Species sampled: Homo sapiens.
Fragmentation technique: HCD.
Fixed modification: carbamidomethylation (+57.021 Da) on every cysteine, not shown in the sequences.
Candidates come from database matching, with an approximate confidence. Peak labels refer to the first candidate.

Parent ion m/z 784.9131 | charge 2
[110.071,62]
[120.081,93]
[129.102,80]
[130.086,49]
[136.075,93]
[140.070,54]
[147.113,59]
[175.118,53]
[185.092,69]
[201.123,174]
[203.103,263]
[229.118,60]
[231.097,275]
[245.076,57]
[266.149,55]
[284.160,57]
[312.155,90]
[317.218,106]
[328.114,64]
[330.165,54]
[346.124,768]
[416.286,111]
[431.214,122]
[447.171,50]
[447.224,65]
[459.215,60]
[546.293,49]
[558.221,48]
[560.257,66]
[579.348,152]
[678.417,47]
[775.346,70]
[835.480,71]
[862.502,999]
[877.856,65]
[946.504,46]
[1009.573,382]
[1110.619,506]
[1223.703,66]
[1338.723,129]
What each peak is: y8+ (862.502); b3+ (346.124); y10+ (1110.619); y9+ (1009.573); b2+ (231.097); a2+ (203.103); int. DI-CO (201.123); y5+ (579.348); y12+ (1338.723); y4+ (416.286); y3+ (317.218); imm(Y) (136.075); imm(F) (120.081); int. DIT-H2O (312.155); y1-H2O+ (129.102); int. PS (185.092); y11+ (1223.703); b5+ (560.257); int. PSVY (447.224); b3-H2O+ (328.114); int. DI (229.118); y1+ (147.113); int. PSV (284.160); int. ED (245.076); int. PSV-H2O (266.149); int. DIT (330.165); int. PSVYV (546.293); y1-NH3+ (130.086); y6+ (678.417)
ID: TEDITFPSVYVGLK
Match confidence: 99%
Could also be: n/a
Modified residues: none
Molecular formula: C73H113N15O23
Error: -1.1 ppm
Intensity explained: 88%
Protein match: Tripartite motif-containing protein 16 (TRIM16, O95361)
Location: 291-304
Species: Homo sapiens
Observed mass: 1567.812 Da
Order not shown by the fragments: T1-E2, P7-S8, G12-L13